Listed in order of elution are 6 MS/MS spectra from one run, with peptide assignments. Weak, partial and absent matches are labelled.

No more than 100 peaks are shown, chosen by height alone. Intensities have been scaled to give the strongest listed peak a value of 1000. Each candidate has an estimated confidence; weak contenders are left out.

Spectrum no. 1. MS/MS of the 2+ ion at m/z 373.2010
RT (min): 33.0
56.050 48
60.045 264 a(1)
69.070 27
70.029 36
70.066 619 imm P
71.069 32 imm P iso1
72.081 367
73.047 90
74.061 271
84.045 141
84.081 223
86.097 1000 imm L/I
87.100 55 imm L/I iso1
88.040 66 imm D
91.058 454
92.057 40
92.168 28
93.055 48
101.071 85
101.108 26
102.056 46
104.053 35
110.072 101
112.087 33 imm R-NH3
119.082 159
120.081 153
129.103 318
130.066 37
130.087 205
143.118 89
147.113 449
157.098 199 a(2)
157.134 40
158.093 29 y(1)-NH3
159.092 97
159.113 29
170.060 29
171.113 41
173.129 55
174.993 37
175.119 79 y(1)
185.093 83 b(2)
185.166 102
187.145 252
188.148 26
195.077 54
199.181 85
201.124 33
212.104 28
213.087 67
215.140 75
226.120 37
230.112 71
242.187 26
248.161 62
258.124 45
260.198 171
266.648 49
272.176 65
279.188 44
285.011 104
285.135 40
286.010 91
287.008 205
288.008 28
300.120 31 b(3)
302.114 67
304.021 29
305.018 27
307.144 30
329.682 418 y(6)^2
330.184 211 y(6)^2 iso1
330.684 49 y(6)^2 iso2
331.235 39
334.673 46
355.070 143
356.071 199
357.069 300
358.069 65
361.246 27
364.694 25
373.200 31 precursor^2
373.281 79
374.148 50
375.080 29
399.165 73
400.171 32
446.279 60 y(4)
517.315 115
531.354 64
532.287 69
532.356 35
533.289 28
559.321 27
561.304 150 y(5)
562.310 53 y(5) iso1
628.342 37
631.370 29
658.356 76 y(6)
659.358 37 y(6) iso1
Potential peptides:
  SPDSAIR	uncertain
  SPASIDR	outside chance
Measured neutral mass: 744.387 Da

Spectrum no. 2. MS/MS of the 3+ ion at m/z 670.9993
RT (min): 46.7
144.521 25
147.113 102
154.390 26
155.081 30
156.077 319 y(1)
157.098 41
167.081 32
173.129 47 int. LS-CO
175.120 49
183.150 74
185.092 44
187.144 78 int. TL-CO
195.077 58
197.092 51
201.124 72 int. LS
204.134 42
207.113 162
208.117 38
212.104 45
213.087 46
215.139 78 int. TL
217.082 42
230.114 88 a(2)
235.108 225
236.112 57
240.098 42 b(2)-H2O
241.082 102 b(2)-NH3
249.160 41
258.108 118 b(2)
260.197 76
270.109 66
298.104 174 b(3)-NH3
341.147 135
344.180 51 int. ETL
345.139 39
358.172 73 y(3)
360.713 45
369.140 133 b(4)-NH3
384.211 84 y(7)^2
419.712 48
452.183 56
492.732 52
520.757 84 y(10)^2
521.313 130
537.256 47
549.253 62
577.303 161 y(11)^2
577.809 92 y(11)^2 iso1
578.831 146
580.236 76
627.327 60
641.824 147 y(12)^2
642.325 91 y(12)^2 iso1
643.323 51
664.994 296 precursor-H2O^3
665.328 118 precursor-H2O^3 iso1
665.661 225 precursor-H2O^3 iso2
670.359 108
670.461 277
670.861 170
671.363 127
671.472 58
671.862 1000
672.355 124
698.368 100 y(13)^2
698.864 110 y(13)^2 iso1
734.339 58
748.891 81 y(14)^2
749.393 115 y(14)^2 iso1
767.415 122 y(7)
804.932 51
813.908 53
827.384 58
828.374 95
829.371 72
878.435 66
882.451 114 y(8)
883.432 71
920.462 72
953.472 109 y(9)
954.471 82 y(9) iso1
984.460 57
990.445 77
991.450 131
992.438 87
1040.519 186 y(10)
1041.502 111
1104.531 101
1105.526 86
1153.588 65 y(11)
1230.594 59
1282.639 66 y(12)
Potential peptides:
  QEGAETLELSADGRPVTTH	secure
Formula: C83H135N25O33 | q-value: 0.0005 | Organism: Mus musculus | Measured neutral mass: 2009.976 Da

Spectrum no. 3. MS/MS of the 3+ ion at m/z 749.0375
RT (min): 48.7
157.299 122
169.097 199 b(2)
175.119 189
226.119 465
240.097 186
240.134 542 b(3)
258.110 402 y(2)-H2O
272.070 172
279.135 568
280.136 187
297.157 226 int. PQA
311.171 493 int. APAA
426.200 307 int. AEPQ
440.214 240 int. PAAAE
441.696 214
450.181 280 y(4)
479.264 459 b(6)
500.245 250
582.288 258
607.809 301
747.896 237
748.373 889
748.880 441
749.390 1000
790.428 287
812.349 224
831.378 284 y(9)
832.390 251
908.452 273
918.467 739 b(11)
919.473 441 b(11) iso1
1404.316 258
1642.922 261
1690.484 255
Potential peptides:
  APAPAAPAAAEPQAEAPAAAASSEQ	probable
Formula: C95H149N27O36 | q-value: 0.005 | Organism: Mus musculus | Measured neutral mass: 2244.091 Da

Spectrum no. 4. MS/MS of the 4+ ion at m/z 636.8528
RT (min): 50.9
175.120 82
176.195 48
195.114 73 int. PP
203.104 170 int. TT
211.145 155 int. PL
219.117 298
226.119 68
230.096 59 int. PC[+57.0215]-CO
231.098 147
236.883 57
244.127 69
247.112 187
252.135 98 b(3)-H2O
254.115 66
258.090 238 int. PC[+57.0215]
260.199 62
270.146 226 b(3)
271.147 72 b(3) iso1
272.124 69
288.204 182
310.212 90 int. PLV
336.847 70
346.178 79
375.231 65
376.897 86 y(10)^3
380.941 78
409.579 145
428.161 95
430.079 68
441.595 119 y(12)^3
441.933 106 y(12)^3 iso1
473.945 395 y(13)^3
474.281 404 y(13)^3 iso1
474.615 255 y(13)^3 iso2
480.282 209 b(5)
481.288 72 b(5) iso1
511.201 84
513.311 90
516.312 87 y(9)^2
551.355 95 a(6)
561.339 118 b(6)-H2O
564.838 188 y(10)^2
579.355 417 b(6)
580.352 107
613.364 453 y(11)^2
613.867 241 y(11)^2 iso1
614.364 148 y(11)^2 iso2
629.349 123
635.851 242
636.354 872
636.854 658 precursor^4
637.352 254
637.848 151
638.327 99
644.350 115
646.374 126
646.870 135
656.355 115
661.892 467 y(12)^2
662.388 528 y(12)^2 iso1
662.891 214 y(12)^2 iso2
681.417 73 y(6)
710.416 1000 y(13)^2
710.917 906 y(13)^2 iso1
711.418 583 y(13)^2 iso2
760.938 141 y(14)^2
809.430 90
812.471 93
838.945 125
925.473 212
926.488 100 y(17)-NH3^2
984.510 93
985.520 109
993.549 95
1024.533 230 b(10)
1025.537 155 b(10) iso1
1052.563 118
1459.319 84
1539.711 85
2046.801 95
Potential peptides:
  PATPLVPC[+57.0215]STTPPPPPPRPPSRPK	probable
Formula: C115H186N32O31S | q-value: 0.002 | Organism: Mus musculus | Measured neutral mass: 2543.382 Da

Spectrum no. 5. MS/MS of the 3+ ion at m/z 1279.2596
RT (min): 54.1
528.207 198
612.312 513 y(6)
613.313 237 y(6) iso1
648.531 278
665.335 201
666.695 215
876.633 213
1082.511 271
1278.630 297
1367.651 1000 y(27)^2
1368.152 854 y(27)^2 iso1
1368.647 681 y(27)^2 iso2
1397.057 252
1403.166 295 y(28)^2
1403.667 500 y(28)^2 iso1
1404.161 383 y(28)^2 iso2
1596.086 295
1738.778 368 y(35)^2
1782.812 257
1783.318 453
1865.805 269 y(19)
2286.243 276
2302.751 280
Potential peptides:
  AAQSGEGDEALAPTQTLAEKPTEGPEAGGAEEEPPGGER at M+2	uncertain
  AAQ[+0.9840]SGEGDEALAPTQTLAEKPTEGPEAGGAEEEPPGGER at M+1	outside chance
Measured neutral mass: 3834.757 Da (M+2 peak)

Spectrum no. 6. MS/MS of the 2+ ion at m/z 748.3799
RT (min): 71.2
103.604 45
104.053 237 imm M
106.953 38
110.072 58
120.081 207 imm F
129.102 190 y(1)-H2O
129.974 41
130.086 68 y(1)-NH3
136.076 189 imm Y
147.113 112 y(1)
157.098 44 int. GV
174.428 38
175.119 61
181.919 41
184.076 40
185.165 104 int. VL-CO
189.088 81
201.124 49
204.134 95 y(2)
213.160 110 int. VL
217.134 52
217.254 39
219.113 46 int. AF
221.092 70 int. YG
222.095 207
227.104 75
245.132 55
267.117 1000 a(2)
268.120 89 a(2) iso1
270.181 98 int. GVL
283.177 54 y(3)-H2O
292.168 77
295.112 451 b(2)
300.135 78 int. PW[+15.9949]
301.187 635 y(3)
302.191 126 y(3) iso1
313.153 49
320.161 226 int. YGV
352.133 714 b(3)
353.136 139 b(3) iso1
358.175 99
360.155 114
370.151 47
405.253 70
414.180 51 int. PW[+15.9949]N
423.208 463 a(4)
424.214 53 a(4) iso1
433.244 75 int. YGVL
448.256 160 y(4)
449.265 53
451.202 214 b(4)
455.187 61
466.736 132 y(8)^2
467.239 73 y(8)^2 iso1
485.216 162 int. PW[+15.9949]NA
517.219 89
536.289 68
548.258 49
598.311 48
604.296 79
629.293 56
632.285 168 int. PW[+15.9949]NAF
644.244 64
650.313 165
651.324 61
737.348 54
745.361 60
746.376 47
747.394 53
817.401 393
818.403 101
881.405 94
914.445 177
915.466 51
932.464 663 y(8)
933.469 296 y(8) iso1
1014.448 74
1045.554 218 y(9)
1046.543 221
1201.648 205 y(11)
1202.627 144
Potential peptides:
  MYGVLPW[+15.9949]NAFPGK	favoured
  MYGVLP[+15.9949]WNAFPGK	outside chance
Measured neutral mass: 1494.745 Da

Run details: Taxon: Mus musculus. Whole mouse brain lysed in SDC, reduced/alkylated, trypsin digested, HLB-SPE cleanup; Easy-nLC 1000 with 7 cm C18-AQ column, 12 or 120 min gradients, Q Exactive positive mode, top-15 DDA HCD. Experimental condition: material: brain tryptic digest; dose: 100 ng peptide injected. The protein sample was treated with trypsin for digestion. The peptide ions were fragmented by HCD; the mass spectrometer was Q Exactive.